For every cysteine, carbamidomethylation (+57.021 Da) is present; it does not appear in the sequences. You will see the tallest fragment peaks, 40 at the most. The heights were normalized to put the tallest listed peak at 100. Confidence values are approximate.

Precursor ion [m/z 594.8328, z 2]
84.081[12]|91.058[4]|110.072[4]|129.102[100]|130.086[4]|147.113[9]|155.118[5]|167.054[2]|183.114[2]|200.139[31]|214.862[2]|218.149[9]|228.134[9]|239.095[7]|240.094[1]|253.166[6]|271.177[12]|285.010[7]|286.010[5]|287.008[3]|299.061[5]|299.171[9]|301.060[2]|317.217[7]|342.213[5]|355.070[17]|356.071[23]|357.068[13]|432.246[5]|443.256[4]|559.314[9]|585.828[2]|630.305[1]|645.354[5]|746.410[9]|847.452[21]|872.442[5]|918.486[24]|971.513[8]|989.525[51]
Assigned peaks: 84.081 is imm K-NH3 | 129.102 is y1-H2O | 130.086 is y1-NH3 | 147.113 is y1 | 183.114 is b2-NH3 | 200.139 is b2 | 218.149 is y2 | 253.166 is b3-H2O | 271.177 is b3 | 317.217 is y3 | 342.213 is b4 | 432.246 is y4 | 443.256 is b5 | 559.314 is y11^2+ | 585.828 is parent-H2O^2+ | 645.354 is y6 | 746.410 is y7 | 847.452 is y8 | 872.442 is b9 | 918.486 is y9 | 971.513 is b10 | 989.525 is y10
Candidate: AKAATTNVDVAK [99%]
Molecular formula: C50H89N15O18; Theoretical neutral mass: 1187.6510 Da; Error: +0.0 ppm; Residues the ladder does not order: N7-V8

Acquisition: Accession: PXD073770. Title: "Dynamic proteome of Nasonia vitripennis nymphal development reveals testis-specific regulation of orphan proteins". Sample organism: Nasonia vitripennis. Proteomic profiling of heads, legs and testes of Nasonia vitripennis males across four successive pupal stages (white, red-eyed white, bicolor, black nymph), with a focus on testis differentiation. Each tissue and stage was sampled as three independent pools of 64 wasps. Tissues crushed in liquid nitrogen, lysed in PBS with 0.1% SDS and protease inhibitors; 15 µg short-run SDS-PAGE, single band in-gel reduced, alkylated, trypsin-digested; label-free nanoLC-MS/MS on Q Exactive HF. The digesting enzyme was trypsin. MS instrument: Q Exactive HF.